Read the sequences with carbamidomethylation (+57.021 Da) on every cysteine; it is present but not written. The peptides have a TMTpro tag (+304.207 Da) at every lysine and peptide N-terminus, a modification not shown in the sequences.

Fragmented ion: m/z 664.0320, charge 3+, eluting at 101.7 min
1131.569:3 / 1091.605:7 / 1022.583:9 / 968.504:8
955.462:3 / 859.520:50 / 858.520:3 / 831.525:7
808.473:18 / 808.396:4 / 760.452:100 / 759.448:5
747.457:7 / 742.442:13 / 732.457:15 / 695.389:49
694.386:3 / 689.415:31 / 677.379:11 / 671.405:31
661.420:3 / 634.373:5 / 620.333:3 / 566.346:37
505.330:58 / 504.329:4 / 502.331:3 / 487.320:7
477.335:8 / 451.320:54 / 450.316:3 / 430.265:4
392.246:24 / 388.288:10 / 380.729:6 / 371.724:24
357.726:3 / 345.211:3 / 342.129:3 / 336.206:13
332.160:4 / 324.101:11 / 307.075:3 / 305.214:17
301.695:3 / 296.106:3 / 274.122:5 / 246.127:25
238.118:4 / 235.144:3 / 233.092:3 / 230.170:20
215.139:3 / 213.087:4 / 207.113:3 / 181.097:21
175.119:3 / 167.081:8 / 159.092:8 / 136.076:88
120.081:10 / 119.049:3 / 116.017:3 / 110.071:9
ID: SLPSAVYCIEDK (firm, 99%)
PTMs: only the fixed ones; Bond coverage: 10 of 11; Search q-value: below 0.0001
Assigned peaks:
136.076  imm. Y
246.127  internal CI-28
274.122  internal CI
296.106  internal YC-28
305.214  tag ion
324.101  internal YC
392.246  b1
451.320  y1
477.335  a2
487.320  b2-18
505.330  b2
566.346  y2
661.420  a4
671.405  b4-18
677.379  y3-18
689.415  b4
695.389  y3
732.457  a5
742.442  b5-18
760.452  b5
808.473  y4
831.525  a6
859.520  b6
968.504  y5
1022.583  b7
1131.569  y6

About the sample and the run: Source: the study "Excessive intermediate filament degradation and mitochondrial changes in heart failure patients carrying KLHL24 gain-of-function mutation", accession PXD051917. Taxon: Homo sapiens. enzyme=trypsin. Which instrument and fragmentation? Orbitrap Exploris 480 and HCD.